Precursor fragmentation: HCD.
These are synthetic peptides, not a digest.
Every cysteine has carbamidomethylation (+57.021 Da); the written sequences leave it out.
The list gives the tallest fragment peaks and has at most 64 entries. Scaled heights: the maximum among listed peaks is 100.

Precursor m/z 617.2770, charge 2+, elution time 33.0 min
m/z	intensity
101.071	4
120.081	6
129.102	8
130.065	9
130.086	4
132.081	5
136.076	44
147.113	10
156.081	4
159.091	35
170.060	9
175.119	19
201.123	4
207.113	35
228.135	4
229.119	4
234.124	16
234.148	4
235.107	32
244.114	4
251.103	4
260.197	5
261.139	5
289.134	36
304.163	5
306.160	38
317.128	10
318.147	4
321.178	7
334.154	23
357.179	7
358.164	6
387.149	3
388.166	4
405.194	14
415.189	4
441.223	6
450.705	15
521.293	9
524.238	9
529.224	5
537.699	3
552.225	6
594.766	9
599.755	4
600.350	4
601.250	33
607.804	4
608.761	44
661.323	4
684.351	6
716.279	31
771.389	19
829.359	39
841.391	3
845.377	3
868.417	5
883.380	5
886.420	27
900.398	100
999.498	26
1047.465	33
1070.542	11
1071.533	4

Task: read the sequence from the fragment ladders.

The precursor, m/z 617.2770 with charge state 2+, has neutral mass 1232.539 Da.

y ions: C-terminus first, starting mass water plus a proton (19.018):
y1 175.119: +156.101 = R
y2 304.163: +129.044 = E
y3 441.223: +137.060 = H
y4 601.250: +160.027 = C(+57.02)
y5 716.279: +115.029 = D
y6 829.359: +113.080 = L/I
y7 900.398: +71.039 = A
y8 1047.465: +147.067 = F
MH+ minus the last y ion: 186.08 = W

Stepping through the b ions from the N-terminus, beginning from a proton (1.007):
b2 334.154: +333.147 = a gap that may be F + W (this step gives no order)
b3 405.194: +71.040 = A

The spectrum matches WFALDCHER, whose calculated mass is 1232.540 Da. Caveat: nothing in these steps tells L from I.

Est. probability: 0.99
Peak identities:
- 120.081: immonium F
- 159.091: immonium W
- 175.119: y1
- 201.123: int(LD-CO)
- 229.119: int(LD)
- 304.163: y2
- 306.160: a2
- 334.154: b2
- 405.194: b3
- 415.189: y6^2
- 441.223: y3
- 450.705: y7^2
- 524.238: y8^2
- 601.250: y4
- 608.761: p-NH3^2
- 716.279: y5
- 829.359: y6
- 883.380: y7-NH3
- 900.398: y7
- 1047.465: y8